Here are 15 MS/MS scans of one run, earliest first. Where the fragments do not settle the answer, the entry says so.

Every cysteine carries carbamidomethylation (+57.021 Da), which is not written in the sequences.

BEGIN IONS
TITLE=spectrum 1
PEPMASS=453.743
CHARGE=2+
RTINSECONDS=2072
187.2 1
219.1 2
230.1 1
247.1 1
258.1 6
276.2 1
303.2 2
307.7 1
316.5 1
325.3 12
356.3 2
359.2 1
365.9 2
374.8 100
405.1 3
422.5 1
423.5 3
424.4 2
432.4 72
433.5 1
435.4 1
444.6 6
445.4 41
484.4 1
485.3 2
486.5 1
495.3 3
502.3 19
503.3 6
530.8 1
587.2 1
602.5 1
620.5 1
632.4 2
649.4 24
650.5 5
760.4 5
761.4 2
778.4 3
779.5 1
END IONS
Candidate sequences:
* [+43.0058]-DVFQARK [85%]
Assigned peaks:
258.1: b2
325.3: y5++
374.8: y6++
405.1: b3
502.3: y4
503.3: y4 isotope
649.4: y5
650.5: y5 isotope
760.4: b6
761.4: b6 isotope

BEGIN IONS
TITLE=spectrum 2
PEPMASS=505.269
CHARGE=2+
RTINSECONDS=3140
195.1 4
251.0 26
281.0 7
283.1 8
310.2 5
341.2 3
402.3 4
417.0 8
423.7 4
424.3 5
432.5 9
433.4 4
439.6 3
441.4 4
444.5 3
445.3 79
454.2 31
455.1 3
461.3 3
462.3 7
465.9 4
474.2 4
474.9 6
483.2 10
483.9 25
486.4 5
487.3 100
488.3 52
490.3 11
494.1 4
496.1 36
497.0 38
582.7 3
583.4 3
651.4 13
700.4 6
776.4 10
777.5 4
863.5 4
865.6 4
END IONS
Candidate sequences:
* [+43.0058]-TTINQVYK [50%]
Assigned peaks:
310.2: y2
341.2: b3-H2O
496.1: p-H2O++
583.4: b5-H2O
651.4: y5
700.4: b6
863.5: b7
865.6: y7

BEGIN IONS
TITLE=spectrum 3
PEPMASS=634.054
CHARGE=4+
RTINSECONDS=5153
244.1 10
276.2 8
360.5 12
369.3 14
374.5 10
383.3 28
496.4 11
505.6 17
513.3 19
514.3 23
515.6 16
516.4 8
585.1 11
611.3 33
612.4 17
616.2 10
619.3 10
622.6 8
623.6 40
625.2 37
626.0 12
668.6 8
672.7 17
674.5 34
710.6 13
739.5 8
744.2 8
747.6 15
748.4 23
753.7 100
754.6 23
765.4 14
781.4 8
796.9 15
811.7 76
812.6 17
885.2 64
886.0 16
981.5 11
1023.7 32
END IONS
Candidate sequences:
* [+43.0058]-RAIEDHFDYSPELERNLEEK [80%]
Assigned peaks:
276.2: y2
383.3: b6++
513.3: b4
514.3: b8++
611.3: b5-NH3
612.4: b5-NH3 isotope
672.7: y11++ or b16+++
674.5: y16+++
710.6: b17+++
748.4: b6-NH3
753.7: y12++ or b18+++
765.4: b6
811.7: y13++
885.2: y14++

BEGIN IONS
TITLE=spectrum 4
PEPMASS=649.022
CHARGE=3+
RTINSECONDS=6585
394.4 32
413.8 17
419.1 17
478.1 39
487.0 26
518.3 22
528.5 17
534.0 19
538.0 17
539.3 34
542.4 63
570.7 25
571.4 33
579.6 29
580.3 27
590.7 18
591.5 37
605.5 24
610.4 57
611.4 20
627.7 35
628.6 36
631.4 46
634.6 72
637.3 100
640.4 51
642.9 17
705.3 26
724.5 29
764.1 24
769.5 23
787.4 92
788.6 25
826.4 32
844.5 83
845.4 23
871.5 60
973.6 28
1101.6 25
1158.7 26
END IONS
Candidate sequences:
* [+43.0058]-LRLIAGGFTEGPTAVNSAK [85%]
Assigned peaks:
394.4: y8++
413.8: y9-H2O++
419.1: y4
487.0: b9++
518.3: y5
538.0: y11++
539.3: b4
542.4: b10-H2O++
579.6: b11++
610.4: b5
628.6: b12++
705.3: b14-H2O++
724.5: b7
764.1: b15++
769.5: y8-H2O
787.4: y8
788.6: y8 isotope
844.5: y9
845.4: y9 isotope
871.5: b8
973.6: y10
1101.6: b10
1158.7: b11

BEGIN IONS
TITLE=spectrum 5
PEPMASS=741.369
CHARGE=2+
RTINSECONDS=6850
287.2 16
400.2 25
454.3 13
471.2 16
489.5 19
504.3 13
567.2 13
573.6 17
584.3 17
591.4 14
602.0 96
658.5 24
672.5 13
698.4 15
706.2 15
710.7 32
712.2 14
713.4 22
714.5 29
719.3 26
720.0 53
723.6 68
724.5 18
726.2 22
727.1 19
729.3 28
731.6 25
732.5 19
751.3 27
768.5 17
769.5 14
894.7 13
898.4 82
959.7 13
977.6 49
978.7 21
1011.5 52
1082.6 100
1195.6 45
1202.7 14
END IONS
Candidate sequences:
* DK[+43.0058]IALFCDIDTK [85%]
Assigned peaks:
287.2: b2
400.2: b3
454.3: b4-NH3
471.2: b4
567.2: b5-NH3
584.3: b5
591.4: y5
713.4: b6-H2O
751.3: y6
898.4: y7
1011.5: y8
1082.6: y9
1195.6: y10

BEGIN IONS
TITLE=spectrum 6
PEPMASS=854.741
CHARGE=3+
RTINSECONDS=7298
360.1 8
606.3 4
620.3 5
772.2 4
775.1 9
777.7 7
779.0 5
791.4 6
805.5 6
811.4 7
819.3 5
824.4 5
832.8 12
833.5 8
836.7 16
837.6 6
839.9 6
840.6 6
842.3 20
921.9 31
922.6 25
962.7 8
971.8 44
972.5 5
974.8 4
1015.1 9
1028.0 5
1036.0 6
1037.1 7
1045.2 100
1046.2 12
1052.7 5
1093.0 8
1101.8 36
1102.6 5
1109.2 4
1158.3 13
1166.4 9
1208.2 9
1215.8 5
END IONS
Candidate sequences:
* MDIIFVCTGNTCRSPMAEALFK as its M+1 isotope [90%]
Assigned peaks:
360.1: b3
620.3: b5
819.3: b14-H2O++
842.3: y15++
921.9: y16++
971.8: y17++
1036.0: y18-H2O++
1045.2: y18++
1101.8: y19++
1158.3: y20++
1208.2: b21++
1215.8: y21++

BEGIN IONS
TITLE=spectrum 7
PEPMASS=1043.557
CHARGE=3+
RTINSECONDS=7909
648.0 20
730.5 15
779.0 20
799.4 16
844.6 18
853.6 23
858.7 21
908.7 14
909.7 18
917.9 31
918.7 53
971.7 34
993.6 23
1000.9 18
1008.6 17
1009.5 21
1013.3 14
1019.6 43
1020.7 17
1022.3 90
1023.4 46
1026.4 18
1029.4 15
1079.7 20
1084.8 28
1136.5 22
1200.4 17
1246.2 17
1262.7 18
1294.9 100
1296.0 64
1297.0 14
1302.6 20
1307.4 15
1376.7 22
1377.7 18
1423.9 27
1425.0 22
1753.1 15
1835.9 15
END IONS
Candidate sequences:
* [+43.0058]-EDTHIRLQPENPTMEPIILQNVSILGK [25%]
Assigned peaks:
648.0: y12++
730.5: y7
779.0: b13-H2O++
844.6: b14-H2O++
853.6: b14++
858.7: y8
917.9: b15++
971.7: y9
1008.6: a8
1019.6: b8-NH3
1020.7: b8-NH3 isotope
1079.7: b18++
1084.8: y10
1136.5: b19++
1200.4: b20++
1246.2: y22++
1262.7: b10
1294.9: y12
1296.0: y12 isotope
1302.6: y23++
1376.7: b11
1377.7: b11 isotope
1423.9: y13
1425.0: y13 isotope
1753.1: y16

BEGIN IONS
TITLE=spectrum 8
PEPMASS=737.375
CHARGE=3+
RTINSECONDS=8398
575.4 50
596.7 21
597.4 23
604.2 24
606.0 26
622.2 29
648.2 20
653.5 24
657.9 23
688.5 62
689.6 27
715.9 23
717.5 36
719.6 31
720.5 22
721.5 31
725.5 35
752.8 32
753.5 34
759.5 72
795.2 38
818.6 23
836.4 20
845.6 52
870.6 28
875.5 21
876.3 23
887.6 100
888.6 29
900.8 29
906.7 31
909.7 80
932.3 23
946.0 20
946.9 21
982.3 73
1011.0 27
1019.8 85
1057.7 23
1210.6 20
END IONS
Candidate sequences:
* [+43.0058]-EGYQTFQAANGLQALDIVTK [75%]
Assigned peaks:
575.4: y5
604.2: b5-H2O
606.0: b11++
622.2: b5 or y12++
653.5: b12-H2O++
688.5: y6
689.6: y6 isotope
717.5: b13-H2O++
721.5: y14++
759.5: y7
795.2: y15++
818.6: b15++
845.6: y16++
887.6: y8
888.6: y8 isotope
909.7: y17++
932.3: b17++
982.3: b18++
1019.8: y19++
1057.7: y10
1210.6: b11

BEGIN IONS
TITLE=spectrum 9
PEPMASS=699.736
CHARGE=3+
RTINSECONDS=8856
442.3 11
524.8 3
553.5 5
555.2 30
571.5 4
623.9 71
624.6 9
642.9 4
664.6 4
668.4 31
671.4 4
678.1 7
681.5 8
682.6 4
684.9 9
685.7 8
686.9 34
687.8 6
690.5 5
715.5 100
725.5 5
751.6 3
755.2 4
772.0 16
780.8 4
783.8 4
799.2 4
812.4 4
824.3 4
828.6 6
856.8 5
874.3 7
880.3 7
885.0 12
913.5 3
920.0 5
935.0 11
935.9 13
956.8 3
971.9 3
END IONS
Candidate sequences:
* [+43.0058]-ADVLLLGPQVRYMLPQLK [85%]
Assigned peaks:
442.3: b4
555.2: b5
668.4: b6
684.9: b12++
686.9: y11++
715.5: y12++
725.5: b7
772.0: y13++
828.6: y14++
885.0: y15++
935.0: y16++

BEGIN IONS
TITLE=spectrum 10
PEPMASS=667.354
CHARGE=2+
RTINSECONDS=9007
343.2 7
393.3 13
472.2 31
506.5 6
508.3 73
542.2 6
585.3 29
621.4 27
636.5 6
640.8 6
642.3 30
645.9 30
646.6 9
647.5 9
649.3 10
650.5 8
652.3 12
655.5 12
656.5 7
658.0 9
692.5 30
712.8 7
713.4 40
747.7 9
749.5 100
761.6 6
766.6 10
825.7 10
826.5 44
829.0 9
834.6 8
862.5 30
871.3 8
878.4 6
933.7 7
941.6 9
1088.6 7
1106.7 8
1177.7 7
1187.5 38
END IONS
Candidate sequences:
* [+43.0058]-LADELGALDFVK [90%]
Assigned peaks:
343.2: b3
393.3: y3
472.2: b4
508.3: y4
585.3: b5
621.4: y5
642.3: b6
692.5: y6
713.4: b7
749.5: y7
826.5: b8
862.5: y8
941.6: b9
1088.6: b10
1106.7: y10
1177.7: y11
1187.5: b11

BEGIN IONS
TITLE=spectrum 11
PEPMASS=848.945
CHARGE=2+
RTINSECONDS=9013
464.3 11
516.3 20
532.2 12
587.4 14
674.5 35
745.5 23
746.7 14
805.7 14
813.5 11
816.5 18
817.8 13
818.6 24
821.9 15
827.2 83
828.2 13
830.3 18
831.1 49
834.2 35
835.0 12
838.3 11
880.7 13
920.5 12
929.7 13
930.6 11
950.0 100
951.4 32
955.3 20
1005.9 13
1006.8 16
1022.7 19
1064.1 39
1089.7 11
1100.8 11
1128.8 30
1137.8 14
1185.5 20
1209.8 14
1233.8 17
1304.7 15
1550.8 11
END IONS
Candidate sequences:
* [+43.0058]-ILSMSTTEEVVAFVK [35%]
Assigned peaks:
464.3: y4
920.5: y8
1209.8: y11
1233.8: b11
1304.7: b12
1550.8: b14

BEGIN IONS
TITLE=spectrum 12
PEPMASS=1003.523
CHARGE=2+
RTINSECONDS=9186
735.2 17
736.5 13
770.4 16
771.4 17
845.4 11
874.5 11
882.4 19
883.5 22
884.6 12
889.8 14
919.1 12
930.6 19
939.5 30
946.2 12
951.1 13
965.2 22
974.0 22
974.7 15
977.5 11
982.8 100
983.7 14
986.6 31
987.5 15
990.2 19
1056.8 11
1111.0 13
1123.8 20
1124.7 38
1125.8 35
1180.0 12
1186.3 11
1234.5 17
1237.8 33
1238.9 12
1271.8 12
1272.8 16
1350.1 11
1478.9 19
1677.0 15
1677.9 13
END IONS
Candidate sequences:
* [+43.0058]-SVNGQQIIQLFEQFSPK [40%]
Assigned peaks:
735.2: y6
770.4: b7
882.4: y7
883.5: b8
884.6: b8 isotope
977.5: y8-H2O
1123.8: y9
1124.7: b10
1271.8: b11

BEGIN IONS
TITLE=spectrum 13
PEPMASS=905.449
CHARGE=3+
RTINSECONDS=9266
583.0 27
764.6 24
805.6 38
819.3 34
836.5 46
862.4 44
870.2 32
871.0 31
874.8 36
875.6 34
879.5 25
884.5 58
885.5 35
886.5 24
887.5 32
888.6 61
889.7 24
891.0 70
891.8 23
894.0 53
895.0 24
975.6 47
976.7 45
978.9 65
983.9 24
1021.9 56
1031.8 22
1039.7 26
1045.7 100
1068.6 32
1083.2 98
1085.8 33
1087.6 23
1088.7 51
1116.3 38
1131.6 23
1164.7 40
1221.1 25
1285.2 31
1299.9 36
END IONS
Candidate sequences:
* [+43.0058]-RDSFGMVTNLFTDVITNEELLEK [35%]
Assigned peaks:
583.0: b10++
764.6: b13++
836.5: b7
975.6: y8
1088.7: y9
1164.7: b10

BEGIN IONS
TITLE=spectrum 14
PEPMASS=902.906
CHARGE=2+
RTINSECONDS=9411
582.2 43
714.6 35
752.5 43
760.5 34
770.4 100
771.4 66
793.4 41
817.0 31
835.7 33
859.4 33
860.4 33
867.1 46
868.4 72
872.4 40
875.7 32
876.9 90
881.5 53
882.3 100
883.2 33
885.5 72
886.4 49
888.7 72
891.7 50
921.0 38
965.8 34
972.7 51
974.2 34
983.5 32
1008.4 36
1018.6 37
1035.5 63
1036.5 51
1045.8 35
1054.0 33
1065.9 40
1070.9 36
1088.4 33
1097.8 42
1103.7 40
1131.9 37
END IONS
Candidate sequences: unidentified

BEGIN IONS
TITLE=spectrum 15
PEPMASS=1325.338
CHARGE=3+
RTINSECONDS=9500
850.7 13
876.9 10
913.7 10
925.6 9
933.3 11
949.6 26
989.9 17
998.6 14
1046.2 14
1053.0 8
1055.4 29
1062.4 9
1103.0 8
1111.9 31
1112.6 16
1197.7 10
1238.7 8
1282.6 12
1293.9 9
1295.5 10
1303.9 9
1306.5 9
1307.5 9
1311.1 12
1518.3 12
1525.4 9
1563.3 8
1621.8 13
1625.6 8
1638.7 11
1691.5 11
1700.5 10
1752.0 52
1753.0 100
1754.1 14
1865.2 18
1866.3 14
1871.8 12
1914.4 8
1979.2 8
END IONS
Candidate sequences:
* RTASYEFEPSEEEVLEVLLPQYAESLIFGALLDSK as its M+1 isotope [35%]
* RTASYEFEPSEEEVLEVLLPQ[+0.9840]YAESLIFGALLDSK [10%]
A deamidated peptide is hard to tell from a heavier isotope of the unmodified one.
Assigned peaks for the first candidate:
850.7: y8
876.9: y16++
933.3: y17++
998.6: b17++
1046.2: b18-H2O++
1055.4: b18++
1111.9: b19++
1752.0: y16
1865.2: y17
1866.3: y17 isotope
1914.4: b34++
1979.2: b17-NH3

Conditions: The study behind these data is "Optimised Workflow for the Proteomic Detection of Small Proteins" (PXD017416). The origin of the sample is Bacillus subtilis subsp. subtilis str. 168. Digestion enzyme: trypsin. Note that fragmentation was by CID. Fragment masses are of low resolution, good to about 0.5 m/z.